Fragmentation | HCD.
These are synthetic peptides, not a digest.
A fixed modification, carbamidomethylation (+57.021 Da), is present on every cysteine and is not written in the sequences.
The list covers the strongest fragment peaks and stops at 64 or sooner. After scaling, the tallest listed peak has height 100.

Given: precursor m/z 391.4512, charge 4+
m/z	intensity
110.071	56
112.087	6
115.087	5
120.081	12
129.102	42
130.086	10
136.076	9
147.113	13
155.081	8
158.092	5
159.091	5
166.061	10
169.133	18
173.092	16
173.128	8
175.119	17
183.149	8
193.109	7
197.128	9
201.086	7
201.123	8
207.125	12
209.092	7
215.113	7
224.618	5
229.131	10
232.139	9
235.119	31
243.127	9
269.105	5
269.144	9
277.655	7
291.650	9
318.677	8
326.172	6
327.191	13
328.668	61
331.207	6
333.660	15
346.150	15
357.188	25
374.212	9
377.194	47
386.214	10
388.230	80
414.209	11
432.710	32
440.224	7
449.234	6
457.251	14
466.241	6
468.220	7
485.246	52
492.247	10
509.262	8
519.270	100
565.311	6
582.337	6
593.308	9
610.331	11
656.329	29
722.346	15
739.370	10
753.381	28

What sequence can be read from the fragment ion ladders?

The 4+ precursor ion, m/z 391.4512, has neutral mass 1561.776 Da.

y ladder as read from the C-terminus, with water plus a proton (19.018) as the base:
y1 175.119: +156.101 = R
y2 232.139: +57.020 = G
y3 331.207: +99.068 = V
y4 388.230: +57.023 = G
y5 519.270: +131.040 = M
y6 656.329: +137.059 = H
y7 753.381: +97.052 = P
Whole peptide (MH+) minus the last y ion: 809.40 = a gap, not read here

Series: b; read from: N-terminus; start: a proton (1.007):
b2 201.086: +200.079 = a gap consistent with A + E
b3 357.188: +156.102 = R
b4 485.246: +128.058 = Q

Joining the ladders at b 485.246 and y 753.381: 325.16 = a gap, not read here

Combined: (200.079 Da)RQ(325.16 Da)PHMGVGR. These steps give only the mass of each gap.

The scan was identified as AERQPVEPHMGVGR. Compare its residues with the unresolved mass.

- AE: calculated 200.080, observed 200.079
- PVE: calculated 325.164, observed 325.16
The peptide's calculated mass is 1561.778 Da.

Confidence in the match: high, 99%
Peak assignments: [(110.071, "H immonium"), (112.087, "R-NH3 immonium"), (158.092, "y1-NH3"), (169.133, "int(PV-CO)"), (173.092, "a2"), (175.119, "y1"), (197.128, "int(PV)"), (201.086, "b2"), (207.125, "int(PH-CO)"), (215.113, "y2-NH3"), (232.139, "y2"), (235.119, "int(PH)"), (243.127, "b4^2"), (269.105, "int(HM)"), (291.650, "b5^2"), (326.172, "int(PVE)"), (328.668, "y6^2"), (331.207, "y3"), (357.188, "b3"), (377.194, "y7^2"), (388.230, "y4"), (414.209, "int(ERQ)"), (432.710, "y8-H2O^2"), (457.251, "a4"), (468.220, "b4-NH3"), (485.246, "b4"), (519.270, "y5"), (656.329, "y6"), (753.381, "y7")]